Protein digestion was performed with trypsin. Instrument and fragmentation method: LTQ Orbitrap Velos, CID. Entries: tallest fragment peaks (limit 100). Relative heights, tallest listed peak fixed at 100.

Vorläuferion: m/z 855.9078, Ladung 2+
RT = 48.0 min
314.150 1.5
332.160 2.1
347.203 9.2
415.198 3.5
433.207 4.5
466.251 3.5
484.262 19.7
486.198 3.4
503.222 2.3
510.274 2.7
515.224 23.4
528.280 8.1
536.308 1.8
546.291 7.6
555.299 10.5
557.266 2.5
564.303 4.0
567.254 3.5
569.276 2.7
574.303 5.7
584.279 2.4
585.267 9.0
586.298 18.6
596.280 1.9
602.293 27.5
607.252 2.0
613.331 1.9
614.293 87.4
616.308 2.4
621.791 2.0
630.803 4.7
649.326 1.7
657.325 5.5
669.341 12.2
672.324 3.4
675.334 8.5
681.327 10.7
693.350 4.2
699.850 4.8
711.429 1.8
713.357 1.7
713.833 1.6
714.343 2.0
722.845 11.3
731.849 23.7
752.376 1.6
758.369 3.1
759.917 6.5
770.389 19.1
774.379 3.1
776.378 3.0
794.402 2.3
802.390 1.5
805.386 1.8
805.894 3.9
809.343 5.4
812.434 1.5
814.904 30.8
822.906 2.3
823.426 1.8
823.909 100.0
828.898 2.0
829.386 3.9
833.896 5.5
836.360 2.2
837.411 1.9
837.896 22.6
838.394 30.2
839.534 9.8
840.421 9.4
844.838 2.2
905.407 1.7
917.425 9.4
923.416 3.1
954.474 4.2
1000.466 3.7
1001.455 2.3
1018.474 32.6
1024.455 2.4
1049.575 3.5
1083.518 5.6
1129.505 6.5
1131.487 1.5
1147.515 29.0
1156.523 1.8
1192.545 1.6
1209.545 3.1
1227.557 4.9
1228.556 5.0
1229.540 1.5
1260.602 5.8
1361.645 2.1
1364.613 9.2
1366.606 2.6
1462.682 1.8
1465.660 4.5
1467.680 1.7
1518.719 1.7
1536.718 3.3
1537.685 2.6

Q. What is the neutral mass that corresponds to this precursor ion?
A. By the relation M = (m/z − 1.00728) × 2, M is 1709.801 Da.

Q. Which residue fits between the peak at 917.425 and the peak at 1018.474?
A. Delta = 101.049; match: threonine (T) (residue mass 101.048).

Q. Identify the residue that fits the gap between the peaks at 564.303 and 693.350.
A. The interval measures 129.047 and matches glutamate (E), residue mass 129.043.

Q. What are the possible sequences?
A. TFTTLETM[Oxidation]TNAHTAR 99%

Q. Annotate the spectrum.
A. 347.203 is y3, 484.262 is y4, 555.299 is y5, 669.341 is y6, 770.389 is y7, 917.425 is y8, 1018.474 is y9, 1147.515 is y10, 1260.602 is y11, 630.803 is y11++, 1361.645 is y12, 681.327 is y12++, 1462.682 is y13, 731.849 is y13++, 805.386 is y14++, 564.303 is b5, 693.350 is b6, 1156.523 is b10, 1227.557 is b11, 1364.613 is b12, 1465.660 is b13, 466.251 is y4-H2O, 752.376 is y7-H2O, 954.474 is y9-CH4SO, 1000.466 is y9-H2O, 1001.455 is y9-NH3, 1083.518 is y10-CH4SO, 1129.505 is y10-H2O, 621.791 is y11-H2O++, 649.326 is y12-CH4SO++, 672.324 is y12-H2O++, 699.850 is y13-CH4SO++, 722.845 is y13-H2O++, 332.160 is b3-H2O, 433.207 is b4-H2O, 546.291 is b5-H2O, 675.334 is b6-H2O, 776.378 is b7-H2O, 923.416 is b8-H2O, 1024.455 is b9-H2O, 1209.545 is b11-H2O, 536.308 is a5, 823.909 is p-CH4SO++, 1228.556 is b11 M+1

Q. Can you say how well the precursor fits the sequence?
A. Calculated m/z 855.9094 implies an error of -1.9 ppm.

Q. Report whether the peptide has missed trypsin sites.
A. The peptide contains none.

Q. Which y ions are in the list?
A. y3, y4, y5, y6, y7, y8, y9, y10, y11, y12, y13 and y14.